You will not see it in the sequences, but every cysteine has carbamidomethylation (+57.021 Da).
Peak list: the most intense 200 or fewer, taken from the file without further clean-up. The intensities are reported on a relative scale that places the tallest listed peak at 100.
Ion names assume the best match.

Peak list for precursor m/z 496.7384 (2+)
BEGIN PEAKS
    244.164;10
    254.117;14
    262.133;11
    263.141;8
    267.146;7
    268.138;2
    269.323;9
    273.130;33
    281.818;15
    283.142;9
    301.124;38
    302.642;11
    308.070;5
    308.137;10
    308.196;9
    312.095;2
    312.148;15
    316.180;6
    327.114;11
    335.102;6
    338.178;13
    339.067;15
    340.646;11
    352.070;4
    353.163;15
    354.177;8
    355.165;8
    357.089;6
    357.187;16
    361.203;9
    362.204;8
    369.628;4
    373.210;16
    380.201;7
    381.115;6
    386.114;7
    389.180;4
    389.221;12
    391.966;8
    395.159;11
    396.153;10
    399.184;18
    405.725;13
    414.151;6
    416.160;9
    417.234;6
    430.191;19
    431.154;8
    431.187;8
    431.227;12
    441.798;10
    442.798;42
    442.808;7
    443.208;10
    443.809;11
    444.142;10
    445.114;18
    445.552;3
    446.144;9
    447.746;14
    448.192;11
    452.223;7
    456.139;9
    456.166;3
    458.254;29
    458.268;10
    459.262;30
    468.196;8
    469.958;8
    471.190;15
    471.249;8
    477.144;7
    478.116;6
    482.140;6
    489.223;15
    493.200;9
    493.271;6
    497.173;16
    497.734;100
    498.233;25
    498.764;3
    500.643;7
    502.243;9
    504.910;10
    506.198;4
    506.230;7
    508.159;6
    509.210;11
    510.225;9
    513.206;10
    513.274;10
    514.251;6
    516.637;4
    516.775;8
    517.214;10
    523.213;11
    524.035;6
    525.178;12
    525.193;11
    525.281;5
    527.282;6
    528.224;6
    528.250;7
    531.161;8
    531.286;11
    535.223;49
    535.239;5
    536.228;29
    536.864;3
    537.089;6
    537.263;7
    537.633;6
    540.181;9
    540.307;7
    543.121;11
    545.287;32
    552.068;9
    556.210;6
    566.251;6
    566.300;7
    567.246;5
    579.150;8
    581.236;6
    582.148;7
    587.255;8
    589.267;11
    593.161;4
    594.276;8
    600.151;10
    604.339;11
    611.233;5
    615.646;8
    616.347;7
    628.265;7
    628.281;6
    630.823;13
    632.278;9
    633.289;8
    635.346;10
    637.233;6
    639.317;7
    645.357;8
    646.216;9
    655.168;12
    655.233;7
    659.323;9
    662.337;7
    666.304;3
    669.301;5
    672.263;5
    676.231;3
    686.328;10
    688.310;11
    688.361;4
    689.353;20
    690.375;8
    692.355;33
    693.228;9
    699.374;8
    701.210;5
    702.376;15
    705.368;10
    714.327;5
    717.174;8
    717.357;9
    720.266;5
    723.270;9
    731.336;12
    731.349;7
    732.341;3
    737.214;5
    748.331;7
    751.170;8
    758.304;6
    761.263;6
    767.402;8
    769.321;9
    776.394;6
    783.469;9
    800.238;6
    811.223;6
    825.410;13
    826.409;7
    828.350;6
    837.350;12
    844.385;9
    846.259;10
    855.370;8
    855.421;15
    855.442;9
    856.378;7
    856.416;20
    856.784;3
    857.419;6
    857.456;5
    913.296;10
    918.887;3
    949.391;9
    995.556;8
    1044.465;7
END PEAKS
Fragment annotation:
  262.133 y2
  361.203 y3
  458.254 y4
  545.287 y5
  692.355 y6
  855.421 y7
  301.124 b2
  448.192 b3
  535.223 b4
  632.278 b5
  731.349 b6
  527.282 y5-H2O
  430.191 b3-H2O
  517.214 b4-H2O
  828.350 b7-H2O
  273.130 a2
  399.184 int(SPVD)
  431.227 int(FSPV)
  536.228 b4 iso1
Sequence: HYFSPVDK
Conf.: 98%
Other candidates: nothing close
Observed mass: 991.462 Da
Specificity: one end was not made by the enzyme
Order taken from the database: D7-K8

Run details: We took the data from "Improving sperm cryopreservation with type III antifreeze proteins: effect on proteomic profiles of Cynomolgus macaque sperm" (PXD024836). Sample conditions: organism: Macaca fascicularis; material: sperm. Proteins were subjected to digestion with trypsin. MS instrument: timsTOF Pro.